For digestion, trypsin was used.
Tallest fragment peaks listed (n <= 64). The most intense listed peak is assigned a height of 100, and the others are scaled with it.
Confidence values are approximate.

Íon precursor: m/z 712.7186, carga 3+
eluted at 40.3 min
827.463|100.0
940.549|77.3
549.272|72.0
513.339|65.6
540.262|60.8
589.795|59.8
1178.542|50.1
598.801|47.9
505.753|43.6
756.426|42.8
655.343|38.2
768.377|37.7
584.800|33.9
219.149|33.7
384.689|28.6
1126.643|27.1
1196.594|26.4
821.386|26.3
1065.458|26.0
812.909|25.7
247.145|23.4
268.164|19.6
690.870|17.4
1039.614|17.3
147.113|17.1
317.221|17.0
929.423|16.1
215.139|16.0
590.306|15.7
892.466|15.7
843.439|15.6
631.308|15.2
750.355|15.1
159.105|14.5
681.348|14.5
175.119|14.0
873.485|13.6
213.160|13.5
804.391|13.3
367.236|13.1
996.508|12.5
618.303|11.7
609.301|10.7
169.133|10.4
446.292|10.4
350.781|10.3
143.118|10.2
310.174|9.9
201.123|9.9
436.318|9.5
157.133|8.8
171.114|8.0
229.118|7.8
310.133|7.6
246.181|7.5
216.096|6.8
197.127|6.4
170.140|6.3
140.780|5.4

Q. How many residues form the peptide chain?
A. Length: 19 residues.

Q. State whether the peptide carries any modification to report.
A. Nope.

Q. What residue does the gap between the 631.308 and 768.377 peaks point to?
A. The residue matching the gap of 137.069 is histidine (H), residue mass 137.059.

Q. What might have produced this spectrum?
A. KEMLEHLESVLANEPVAVK
Chance of being right: 0.99

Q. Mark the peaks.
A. 147.113 y1+ | 246.181 y2+ | 317.221 y3+ | 513.339 y5+ | 756.426 y7+ | 827.463 y8+ | 940.549 y9+ | 1039.614 y10+ | 1126.643 y11+ | 631.308 b5+ | 768.377 b6+ | 384.689 b6++ | 505.753 b8++ | 549.272 b9++ | 1196.594 b10+ | 598.801 b10++ | 655.343 b11++ | 690.870 b12++ | 750.355 b6-H2O+ | 540.262 b9-H2O++ | 589.795 b10-H2O++ | 143.118 int(VA-CO) | 169.133 int(PV-CO) | 171.114 int(VA) | 197.127 int(PV) | 213.160 int(VL) | 268.164 int(PVA) | 367.236 int(PVAV)

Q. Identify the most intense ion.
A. The peak at m/z 827.463 belongs to y8+, i.e. the last 8 residues (ANEPVAVK), charge 1+.

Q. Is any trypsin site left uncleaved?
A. Missed cleavages: 1; C-terminal to K1.